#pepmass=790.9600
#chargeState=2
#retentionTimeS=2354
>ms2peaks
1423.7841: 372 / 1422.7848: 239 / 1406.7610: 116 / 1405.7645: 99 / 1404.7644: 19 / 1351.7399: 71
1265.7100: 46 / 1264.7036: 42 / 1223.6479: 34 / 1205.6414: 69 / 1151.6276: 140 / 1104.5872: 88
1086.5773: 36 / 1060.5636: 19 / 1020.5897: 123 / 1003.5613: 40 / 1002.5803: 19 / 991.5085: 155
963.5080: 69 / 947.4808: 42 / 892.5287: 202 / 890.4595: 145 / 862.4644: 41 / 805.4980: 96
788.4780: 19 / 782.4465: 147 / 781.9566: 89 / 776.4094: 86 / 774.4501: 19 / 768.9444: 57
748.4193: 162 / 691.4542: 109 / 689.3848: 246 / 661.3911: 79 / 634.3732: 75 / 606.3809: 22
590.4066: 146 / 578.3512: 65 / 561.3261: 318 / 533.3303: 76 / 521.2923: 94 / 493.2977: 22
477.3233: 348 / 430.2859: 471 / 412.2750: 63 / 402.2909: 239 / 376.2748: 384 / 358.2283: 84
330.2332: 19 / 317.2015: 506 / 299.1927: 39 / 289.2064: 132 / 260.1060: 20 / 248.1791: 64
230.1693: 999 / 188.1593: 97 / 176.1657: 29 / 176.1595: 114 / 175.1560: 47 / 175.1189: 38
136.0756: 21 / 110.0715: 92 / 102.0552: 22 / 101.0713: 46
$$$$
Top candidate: [+229.1629]-SIMQSNTLTK[+229.1629]
Est. probability: 99%
Mods: a TMT 6/10/11-plex tag on the N-terminus and a TMT 6/10/11-plex tag on K10
Elemental formula: C62[13C]8H123N15[15N]2O21S
Theoretical neutral mass: 1579.9009 Da
Error: +2.9 ppm
Protein match: Serine/threonine-protein kinase MRCK beta (CDC42BPB, Q9Y5S2)
Residues: 417-426
Observed mass: 1579.905 Da
Annotation: 101.0713 imm(Q), 230.1693 intact tag, 260.1060 int MQ, 289.2064 a1, 317.2015 b1, 376.2748 y1, 402.2909 a2, 412.2750 b2-H2O, 430.2859 b2, 477.3233 y2, 533.3303 a3, 561.3261 b3, 590.4066 y3, 661.3911 a4, 689.3848 b4, 691.4542 y4, 748.4193 a5, 776.4094 b5, 781.9566 parent-H2O^2, 782.4465 parent-NH3^2, 788.4780 y5-NH3, 805.4980 y5, 862.4644 a6, 890.4595 b6, 892.5287 y6, 963.5080 a7, 991.5085 b7, 1002.5803 y7-H2O, 1003.5613 y7-NH3, 1020.5897 y7, 1086.5773 b8-H2O, 1104.5872 b8, 1151.6276 y8, 1205.6414 b9, 1264.7036 y9, 1265.7100 y9 M+1

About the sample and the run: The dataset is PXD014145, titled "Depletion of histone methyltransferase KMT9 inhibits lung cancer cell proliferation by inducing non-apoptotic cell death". The sample comes from Homo sapiens. Experimental condition: strain: A549; material: cells; time: 3 days after transfection; medium: DMEM with 10% fetal calf serum; mixed conditions: siControl and siKMT9alpha knock-down, 4 replicates each. The proteins were cleaved with trypsin. The spectra come from Q Exactive, and fragmentation was by HCD.